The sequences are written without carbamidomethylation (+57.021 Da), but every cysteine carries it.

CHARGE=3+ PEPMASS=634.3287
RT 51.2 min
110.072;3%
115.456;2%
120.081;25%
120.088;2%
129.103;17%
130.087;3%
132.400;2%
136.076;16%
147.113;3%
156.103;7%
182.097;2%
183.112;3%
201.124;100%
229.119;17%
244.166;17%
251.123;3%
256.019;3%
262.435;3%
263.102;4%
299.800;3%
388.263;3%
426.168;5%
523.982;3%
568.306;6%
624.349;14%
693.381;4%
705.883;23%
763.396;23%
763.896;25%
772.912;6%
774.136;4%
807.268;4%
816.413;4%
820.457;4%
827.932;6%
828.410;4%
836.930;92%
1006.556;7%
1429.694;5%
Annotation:
m/z 120.081: imm F
m/z 129.103: y1-18
m/z 130.087: y1-17
m/z 136.076: imm Y
m/z 147.113: y1
m/z 201.124: a2
m/z 229.119: b2
m/z 244.166: y2
m/z 263.102: internal-FD
m/z 426.168: internal-FDY
m/z 624.349: y9^2
m/z 705.883: y10^2
m/z 763.396: y11^2
m/z 763.896: y11^2 iso1
m/z 827.932: y12-18^2
m/z 828.410: y12-17^2
m/z 836.930: y12^2
m/z 1006.556: y7
Best hit: DIFDYIQWKYREPK (confident)
Formula: C91H129N21O24
Theoretical neutral mass: 1899.9519 Da
Explained intensity: 84%
From protein: DNA polymerase beta (POLB, P06746)
Observed mass: 1899.964 Da
Order not fixed by the main ion series: D1-I2, I6-Q7, W8-E12

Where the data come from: The sample is from Homo sapiens. The proteins had been digested by trypsin. The experiment used HCD for fragmentation.